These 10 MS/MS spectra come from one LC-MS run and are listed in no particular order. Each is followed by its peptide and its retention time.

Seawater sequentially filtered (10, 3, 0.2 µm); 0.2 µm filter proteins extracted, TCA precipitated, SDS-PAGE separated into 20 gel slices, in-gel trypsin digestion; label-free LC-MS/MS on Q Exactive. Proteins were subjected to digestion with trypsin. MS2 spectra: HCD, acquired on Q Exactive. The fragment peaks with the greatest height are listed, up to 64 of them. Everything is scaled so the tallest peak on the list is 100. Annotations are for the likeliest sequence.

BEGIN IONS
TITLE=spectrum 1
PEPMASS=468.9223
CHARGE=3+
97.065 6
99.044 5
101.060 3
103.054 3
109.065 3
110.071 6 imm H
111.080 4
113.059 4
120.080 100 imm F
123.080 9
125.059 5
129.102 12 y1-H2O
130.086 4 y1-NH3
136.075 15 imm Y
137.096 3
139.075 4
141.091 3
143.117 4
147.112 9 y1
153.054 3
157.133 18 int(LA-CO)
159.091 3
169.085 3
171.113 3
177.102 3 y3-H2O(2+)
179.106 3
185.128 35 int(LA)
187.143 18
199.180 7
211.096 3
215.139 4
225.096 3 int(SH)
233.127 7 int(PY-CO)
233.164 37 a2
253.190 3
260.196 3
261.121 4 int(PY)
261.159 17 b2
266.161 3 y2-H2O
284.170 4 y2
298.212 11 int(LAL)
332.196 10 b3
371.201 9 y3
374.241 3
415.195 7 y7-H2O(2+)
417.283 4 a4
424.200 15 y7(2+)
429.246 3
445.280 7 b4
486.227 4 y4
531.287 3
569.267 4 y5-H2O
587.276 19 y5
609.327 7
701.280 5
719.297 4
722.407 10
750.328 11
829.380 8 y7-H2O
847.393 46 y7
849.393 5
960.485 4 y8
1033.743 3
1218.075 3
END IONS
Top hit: FLALLPYTDSHK
ID confidence: 99%
Eluted at 86.5 min

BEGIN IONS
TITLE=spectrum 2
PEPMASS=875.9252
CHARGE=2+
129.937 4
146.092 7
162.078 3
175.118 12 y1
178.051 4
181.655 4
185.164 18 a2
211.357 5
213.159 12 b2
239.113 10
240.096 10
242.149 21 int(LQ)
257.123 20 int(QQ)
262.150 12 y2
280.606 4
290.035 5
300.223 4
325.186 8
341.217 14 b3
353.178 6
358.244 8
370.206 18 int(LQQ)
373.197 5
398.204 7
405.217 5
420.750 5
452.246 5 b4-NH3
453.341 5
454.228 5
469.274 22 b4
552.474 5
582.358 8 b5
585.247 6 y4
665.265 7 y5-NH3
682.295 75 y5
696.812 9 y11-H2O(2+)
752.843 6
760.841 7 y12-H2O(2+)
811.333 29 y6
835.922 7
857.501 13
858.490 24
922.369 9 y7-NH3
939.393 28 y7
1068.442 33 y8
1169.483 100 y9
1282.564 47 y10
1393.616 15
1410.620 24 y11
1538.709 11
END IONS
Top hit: VLQQLTEQEPC(cam)YSR
ID confidence: 99%
Eluted at 62.7 min

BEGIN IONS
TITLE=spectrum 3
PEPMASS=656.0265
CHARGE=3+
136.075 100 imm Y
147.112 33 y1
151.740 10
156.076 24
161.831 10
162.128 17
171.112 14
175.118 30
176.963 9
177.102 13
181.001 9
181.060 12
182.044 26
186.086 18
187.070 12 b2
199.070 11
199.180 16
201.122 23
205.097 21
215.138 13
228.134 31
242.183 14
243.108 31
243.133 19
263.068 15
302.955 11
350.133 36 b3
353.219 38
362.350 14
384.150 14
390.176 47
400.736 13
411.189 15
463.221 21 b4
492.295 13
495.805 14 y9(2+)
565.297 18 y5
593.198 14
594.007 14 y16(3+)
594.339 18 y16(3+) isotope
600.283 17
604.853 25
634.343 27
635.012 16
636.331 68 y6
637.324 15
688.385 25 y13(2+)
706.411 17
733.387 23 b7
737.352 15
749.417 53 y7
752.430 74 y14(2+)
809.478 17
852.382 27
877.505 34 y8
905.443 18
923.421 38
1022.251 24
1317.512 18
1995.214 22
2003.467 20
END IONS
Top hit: DAYLKAANELKLATGPYK
ID confidence: 99%
Eluted at 81.2 min

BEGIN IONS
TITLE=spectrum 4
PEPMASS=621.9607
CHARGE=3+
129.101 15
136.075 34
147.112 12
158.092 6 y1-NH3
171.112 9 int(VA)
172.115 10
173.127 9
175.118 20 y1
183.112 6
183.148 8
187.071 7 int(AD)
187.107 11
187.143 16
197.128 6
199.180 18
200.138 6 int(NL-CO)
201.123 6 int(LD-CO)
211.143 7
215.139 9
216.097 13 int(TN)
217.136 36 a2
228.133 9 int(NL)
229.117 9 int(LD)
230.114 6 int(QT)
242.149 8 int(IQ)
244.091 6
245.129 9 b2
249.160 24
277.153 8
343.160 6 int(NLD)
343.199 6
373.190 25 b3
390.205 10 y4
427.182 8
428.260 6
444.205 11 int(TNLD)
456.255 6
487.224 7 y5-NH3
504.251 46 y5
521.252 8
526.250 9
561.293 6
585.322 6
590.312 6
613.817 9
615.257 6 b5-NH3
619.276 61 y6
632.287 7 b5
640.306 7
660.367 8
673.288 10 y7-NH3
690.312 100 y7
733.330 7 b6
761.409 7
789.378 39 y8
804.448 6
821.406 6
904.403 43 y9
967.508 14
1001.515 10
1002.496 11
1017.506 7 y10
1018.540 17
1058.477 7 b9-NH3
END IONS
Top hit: MIQMQTNLDVADNSGAR
ID confidence: 99%
Eluted at 71.1 min

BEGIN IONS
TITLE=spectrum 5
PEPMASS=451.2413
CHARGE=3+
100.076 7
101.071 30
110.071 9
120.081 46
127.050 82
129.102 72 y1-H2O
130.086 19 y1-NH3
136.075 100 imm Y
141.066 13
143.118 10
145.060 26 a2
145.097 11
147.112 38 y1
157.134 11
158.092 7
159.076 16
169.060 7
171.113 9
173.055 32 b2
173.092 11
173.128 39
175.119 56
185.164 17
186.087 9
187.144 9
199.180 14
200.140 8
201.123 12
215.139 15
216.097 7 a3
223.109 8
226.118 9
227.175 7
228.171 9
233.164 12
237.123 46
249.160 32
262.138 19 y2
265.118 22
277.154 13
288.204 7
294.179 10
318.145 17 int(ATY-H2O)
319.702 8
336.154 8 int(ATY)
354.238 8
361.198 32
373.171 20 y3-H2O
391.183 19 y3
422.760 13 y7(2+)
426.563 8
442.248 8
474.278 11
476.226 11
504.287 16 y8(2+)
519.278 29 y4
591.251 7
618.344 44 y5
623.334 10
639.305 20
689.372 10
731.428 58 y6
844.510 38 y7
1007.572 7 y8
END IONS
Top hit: GDATYLIVKEDK
ID confidence: 99%
Eluted at 56.8 min

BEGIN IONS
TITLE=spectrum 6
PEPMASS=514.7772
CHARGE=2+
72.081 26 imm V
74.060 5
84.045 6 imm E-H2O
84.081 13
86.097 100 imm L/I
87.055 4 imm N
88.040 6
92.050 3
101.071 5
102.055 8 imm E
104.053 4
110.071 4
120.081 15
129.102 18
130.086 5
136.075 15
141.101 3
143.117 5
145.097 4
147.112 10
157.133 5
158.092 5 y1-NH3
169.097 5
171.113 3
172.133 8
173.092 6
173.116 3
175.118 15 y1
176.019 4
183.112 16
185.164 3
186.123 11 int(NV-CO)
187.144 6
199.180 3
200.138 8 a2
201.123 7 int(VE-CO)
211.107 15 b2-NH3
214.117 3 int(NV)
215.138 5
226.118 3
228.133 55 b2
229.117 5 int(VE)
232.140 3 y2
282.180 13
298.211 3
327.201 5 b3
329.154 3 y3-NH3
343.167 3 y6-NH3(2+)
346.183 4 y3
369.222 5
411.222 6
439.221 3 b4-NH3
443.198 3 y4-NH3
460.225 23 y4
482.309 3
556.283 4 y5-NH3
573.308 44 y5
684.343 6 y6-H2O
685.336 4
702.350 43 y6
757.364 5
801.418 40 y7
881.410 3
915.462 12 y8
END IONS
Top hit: LNVELNNGR
ID confidence: 99%
Eluted at 45.6 min

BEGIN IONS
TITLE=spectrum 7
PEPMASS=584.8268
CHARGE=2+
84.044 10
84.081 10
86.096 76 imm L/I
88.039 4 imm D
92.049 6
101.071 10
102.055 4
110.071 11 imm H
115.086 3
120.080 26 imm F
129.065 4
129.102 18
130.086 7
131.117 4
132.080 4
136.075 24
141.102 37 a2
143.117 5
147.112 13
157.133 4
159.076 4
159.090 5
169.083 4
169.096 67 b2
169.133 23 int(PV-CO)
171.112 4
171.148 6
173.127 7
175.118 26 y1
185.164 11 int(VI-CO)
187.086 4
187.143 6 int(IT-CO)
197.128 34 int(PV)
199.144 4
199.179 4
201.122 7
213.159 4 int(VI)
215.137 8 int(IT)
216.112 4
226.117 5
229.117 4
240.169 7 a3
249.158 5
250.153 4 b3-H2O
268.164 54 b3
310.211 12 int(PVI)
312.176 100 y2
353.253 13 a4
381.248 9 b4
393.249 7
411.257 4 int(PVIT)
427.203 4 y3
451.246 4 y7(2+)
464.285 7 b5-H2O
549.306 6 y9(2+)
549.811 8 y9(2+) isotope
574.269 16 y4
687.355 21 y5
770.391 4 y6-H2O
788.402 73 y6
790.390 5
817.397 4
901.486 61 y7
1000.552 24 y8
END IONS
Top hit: APVITIFDHR
ID confidence: 99%
Eluted at 74.4 min

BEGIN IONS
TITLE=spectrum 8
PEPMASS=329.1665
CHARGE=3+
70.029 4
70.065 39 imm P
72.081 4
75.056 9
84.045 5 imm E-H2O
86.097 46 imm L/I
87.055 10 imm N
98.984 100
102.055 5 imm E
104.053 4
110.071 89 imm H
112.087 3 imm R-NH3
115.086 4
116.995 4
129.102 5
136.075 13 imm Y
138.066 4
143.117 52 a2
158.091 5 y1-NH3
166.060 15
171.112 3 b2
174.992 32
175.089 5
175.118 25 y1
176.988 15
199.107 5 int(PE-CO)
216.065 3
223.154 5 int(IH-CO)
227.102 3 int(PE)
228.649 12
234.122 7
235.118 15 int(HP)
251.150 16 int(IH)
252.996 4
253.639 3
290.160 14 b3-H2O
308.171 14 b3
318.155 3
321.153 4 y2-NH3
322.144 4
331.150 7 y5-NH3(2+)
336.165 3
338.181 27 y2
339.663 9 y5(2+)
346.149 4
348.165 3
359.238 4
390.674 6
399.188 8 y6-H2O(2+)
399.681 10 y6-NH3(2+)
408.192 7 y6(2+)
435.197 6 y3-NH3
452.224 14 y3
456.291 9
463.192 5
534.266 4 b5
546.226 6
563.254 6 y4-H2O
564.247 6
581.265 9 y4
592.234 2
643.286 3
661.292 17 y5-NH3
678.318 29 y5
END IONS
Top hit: GIHPENYR
ID confidence: 99%
Eluted at 29.0 min

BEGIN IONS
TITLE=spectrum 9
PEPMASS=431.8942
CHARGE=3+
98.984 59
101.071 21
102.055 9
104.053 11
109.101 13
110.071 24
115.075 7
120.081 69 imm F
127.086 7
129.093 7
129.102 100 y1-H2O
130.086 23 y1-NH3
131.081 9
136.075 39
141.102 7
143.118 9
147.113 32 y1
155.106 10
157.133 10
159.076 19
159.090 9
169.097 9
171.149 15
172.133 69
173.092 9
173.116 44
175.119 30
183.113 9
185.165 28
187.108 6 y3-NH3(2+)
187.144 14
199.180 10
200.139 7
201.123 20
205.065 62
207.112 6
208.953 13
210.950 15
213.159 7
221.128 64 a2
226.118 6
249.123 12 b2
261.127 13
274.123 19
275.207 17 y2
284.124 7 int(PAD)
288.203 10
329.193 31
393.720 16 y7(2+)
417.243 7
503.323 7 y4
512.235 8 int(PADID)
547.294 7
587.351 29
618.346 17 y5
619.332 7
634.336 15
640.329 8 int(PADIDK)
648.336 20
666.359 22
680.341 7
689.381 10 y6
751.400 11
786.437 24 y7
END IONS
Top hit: TFSATPADIDKK
ID confidence: 99%
Eluted at 46.0 min

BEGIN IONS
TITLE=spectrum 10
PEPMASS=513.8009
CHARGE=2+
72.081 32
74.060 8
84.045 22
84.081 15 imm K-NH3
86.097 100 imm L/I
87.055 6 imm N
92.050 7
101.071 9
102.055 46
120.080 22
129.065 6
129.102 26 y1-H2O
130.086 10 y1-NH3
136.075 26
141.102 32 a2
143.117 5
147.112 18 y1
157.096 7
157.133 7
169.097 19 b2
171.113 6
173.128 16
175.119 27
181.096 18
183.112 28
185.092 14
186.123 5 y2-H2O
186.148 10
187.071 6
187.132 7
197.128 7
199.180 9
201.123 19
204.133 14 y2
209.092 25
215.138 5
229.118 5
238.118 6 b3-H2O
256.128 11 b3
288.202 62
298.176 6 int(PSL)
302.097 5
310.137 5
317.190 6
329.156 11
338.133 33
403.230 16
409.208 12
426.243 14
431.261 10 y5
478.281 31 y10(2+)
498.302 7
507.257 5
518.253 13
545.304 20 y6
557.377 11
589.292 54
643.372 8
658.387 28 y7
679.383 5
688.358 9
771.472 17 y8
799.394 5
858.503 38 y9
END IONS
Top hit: APSLLNGGLGK
ID confidence: 99%
Eluted at 62.8 min